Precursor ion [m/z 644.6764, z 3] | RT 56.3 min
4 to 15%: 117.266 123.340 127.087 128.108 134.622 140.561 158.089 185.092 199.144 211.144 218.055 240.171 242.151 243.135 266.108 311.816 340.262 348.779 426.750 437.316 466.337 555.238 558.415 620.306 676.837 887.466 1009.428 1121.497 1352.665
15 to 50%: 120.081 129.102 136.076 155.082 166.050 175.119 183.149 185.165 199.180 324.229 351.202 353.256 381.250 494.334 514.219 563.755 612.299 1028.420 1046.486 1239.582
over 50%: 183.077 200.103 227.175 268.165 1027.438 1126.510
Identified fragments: 175.119 [y1]; 612.299 [y4]; 1027.438 [y8]; 514.219 [y8^2+]; 1126.510 [y9]; 563.755 [y9^2+]; 1239.582 [y10]; 620.306 [y10^2+]; 1352.665 [y11]; 676.837 [y11^2+]; 200.103 [b2]; 1009.428 [y8-18]; 555.238 [y9-17^2+]; 183.077 [b2-17]; 127.087 [int(GP-28)]; 155.082 [int(GP)]; 183.149 [int(PI-28)]; 199.180 [int(IL-28)]; 211.144 [int(PI)]; 227.175 [int(IL)]; 268.165 [int(GPI)]; 324.229 [int(PIL)]; 340.262 [int(ILL)]; 381.250 [int(GPIL)]
Matches:
1. AQGPILLIVGQDDHNWR 0.90
Molecular formula: C86H134N26O25; Monoisotopic mass: 1931.0013 Da; Explained intensity: 62%; Cleavages seen: 7 of 16; Protein: Peroxisomal succinyl-coenzyme A thioesterase (ACOT4, Q8N9L9); Protein positions: 314-330; Protein's organism: Homo sapiens; Measured neutral mass: 1931.007 Da

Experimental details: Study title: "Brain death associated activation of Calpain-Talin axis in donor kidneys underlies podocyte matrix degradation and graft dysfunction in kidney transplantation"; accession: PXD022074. The material is from Homo sapiens. Conditions of this sample: run type: fraction series; material: kidney cortex biopsy, pooled; fraction: gel slice 14. Proteolytic enzyme: trypsin. MS/MS acquired on Q Exactive HF.